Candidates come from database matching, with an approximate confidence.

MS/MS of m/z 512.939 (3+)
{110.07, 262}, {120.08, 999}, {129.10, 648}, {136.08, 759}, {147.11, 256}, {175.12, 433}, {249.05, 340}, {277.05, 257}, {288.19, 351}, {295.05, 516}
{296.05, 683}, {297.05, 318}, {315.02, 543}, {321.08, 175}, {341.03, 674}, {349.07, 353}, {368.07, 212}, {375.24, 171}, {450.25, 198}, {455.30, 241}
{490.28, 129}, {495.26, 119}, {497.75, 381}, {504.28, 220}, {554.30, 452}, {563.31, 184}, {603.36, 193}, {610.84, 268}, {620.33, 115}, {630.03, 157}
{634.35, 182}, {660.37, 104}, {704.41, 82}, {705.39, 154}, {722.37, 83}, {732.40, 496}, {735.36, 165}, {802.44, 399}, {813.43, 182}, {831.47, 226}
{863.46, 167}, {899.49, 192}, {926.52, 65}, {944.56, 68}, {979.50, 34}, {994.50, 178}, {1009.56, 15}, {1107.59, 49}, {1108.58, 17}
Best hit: EGPSLGPPPAASTLSR
Match probability: 90%
Modifications: none; Molecular formula: C66H109N19O23; Theoretical neutral mass: 1535.7944 Da; Explained intensity: 15%; Protein: E3 ubiquitin-protein ligase BRE1B (Rnf40, Q3U319); Protein's organism: Mus musculus
Ion assignments:
175.12  y1
375.24  y3
450.25  y9^2
563.31  y5
634.35  y6
705.39  y7
735.36  b8
802.44  y8
899.49  y9

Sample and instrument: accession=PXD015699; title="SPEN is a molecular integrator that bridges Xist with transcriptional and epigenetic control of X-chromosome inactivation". Sample organism: Mus musculus. Sample conditions: material: nuclear extract; extract: GFP-trap immunoprecipitate. Protease: trypsin. Acquisition details: instrument Q Exactive HF-X, fragmentation HCD.